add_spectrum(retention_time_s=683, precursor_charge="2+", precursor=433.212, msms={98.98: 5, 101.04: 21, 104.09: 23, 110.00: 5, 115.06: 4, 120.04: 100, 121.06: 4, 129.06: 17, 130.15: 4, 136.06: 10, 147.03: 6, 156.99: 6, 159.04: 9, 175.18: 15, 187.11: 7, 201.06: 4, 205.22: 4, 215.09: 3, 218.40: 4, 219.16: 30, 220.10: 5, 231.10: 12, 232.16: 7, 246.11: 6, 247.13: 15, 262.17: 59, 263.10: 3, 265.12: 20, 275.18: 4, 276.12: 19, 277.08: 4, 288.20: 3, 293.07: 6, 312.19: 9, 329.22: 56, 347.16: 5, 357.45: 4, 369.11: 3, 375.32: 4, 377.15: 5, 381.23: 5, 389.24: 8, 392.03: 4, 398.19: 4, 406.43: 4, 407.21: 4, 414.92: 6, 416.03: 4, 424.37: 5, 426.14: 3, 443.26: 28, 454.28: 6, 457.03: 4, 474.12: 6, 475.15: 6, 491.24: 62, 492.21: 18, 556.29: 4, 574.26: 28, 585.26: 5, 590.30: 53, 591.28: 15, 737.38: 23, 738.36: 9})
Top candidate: GAFVNDSR
Assignment confidence: firm
Modified residues: none
Theoretical neutral mass: 864.4090 Da
Bonds covered: 6 of 7
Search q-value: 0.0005
Species: Ruminiclostridium cellulolyticum
Order not shown by the fragments: G1-A2
What each peak is: a2 at 101.04, imm(F) at 120.04, b2 at 129.06, y1 at 175.18, y2 at 262.17, b3 at 276.12, b4 at 375.32, y3 at 377.15, y4 at 491.24, y4 isotope at 492.21, y5 at 590.30, y5 isotope at 591.28, y6 at 737.38, y6 isotope at 738.36

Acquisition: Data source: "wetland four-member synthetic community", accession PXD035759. Recorded for this sample: organism: Ruminiclostridium cellulolyticum + Desulfovibrio vulgaris + Methanospirillum hungatei + Methanosaeta concilii; strain: H10 + Hildenborough + JF-1 + GP6; material: cells (quad-culture cell pellet); medium: modified VM medium with 10 g/L cellulose. The proteins were cleaved with trypsin. The measurements used LTQ Orbitrap Elite as the mass spectrometer and HCD for fragmentation. Fragment tolerance: 0.5 m/z.